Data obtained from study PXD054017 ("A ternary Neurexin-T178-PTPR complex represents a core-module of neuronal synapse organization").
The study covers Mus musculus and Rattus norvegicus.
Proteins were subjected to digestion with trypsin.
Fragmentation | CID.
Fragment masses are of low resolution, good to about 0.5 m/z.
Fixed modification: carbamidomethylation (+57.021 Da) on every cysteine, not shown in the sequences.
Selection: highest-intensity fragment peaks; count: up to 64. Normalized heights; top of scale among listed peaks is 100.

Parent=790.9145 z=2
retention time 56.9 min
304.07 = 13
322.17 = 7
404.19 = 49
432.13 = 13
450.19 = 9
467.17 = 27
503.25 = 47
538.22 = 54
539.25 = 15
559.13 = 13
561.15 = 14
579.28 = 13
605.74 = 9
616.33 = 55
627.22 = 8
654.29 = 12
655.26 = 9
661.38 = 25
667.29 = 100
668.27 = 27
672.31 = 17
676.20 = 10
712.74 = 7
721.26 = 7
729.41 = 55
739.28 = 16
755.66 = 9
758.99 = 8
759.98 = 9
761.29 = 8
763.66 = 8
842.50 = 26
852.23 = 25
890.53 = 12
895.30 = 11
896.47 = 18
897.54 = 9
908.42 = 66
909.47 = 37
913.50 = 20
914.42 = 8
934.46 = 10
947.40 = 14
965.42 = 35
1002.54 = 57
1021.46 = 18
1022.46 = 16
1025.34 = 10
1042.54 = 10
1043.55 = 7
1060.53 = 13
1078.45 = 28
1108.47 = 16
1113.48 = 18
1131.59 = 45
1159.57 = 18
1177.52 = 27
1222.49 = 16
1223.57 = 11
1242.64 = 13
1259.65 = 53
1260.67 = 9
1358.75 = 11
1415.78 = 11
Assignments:
y3	404.19
y4	503.25
y5	616.33
y6	729.41
y7	842.50
y8	1002.54
y9	1131.59
y10	1259.65
y11	1358.75
y12	1415.78
b3	322.17
b4	450.19
b5	579.28
b6	739.28
b7	852.23
b8	965.42
b9	1078.45
b10	1177.52
y10-NH3	1242.64
b3-H2O	304.07
b4-H2O	432.13
b5-H2O	561.15
b6-H2O	721.26
b8-H2O	947.40
b9-H2O	1060.53
b10-H2O	1159.57
y10 isotope	1260.67
Top candidate: (+27.99)-HGVQECILLVTQR
Estimated probability: 85%
Error: +0.2 ppm | Cleavages seen: 10 of 12 | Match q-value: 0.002 | Precursor neutral mass: 1579.814 Da